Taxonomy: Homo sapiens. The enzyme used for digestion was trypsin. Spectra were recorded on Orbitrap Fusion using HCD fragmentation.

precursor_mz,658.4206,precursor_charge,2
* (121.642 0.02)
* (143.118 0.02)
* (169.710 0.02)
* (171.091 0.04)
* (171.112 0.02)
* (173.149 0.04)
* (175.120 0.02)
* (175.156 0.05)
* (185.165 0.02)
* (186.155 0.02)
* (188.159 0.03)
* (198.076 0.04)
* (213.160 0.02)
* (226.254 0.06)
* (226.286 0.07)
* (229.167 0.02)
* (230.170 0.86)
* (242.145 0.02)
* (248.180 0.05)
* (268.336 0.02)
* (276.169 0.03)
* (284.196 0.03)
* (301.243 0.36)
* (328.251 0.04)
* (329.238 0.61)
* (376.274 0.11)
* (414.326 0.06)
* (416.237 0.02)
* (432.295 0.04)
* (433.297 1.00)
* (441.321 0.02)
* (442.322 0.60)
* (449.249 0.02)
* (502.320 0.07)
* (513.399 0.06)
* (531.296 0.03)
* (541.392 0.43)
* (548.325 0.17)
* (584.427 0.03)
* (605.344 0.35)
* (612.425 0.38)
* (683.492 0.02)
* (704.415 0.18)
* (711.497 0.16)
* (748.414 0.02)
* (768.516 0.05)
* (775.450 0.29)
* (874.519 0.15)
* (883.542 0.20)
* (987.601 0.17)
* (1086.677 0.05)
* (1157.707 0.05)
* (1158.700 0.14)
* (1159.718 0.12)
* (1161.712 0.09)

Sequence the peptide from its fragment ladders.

Precursor neutral mass is 1314.827 Da (m/z 658.4206, charge state 2+).

The y series is read from the C-terminus and starts from water plus a proton (19.018):
y1 376.274: +357.256 = K(+229.16)
y2 433.297: +57.023 = G
y3 548.325: +115.028 = possibly D
y4 605.344: +57.019 = G
y5 704.415: +99.071 = V
y6 775.450: +71.035 = A
y7 874.519: +99.069 = V
y8 987.601: +113.082 = L/I
Subtracting the last y ion from MH+: 328.23 = V with the terminal +229.16

Take a proton (1.007) as the start and read the b series from the N-terminus:
b1 329.238: +328.231 = V with the terminal +229.16
b2 442.322: +113.084 = L/I
b3 541.392: +99.070 = V
b4 612.425: +71.033 = A
b5 711.497: +99.072 = V
b6 768.516: +57.019 = G
b7 883.542: +115.026 = possibly D
Interval from the last b ion to the full peptide (MH+ less H2O): 414.28 = maybe G + K(+229.16); order not shown

What the steps support is [TMT6plex]-VLVAVG[gap 115.026]GK[TMT6plex]; they leave the rest open. Each L may be isoleucine.

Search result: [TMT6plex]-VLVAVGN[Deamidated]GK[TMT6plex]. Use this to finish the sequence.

Gap 115.026 -> N[Deamidated] (115.027)
Total: 1314.828 Da calculated, 1314.827 Da from the precursor.

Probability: 99%
Assignments: y1 376.274 | y2 433.297 | y3 548.325 | y4 605.344 | y5 704.415 | y6 775.450 | y7 874.519 | y8 987.601 | b1 329.238 | b2 442.322 | b3 541.392 | b4 612.425 | b5 711.497 | b6 768.516 | b7 883.542 | y3-NH3 531.296 | a1 301.243 | a2 414.326 | a3 513.399 | internal VA-CO 143.118 | internal VA 171.112 | internal LV-CO 185.165 | internal LV 213.160 | internal LVA 284.196 | intact tag 230.170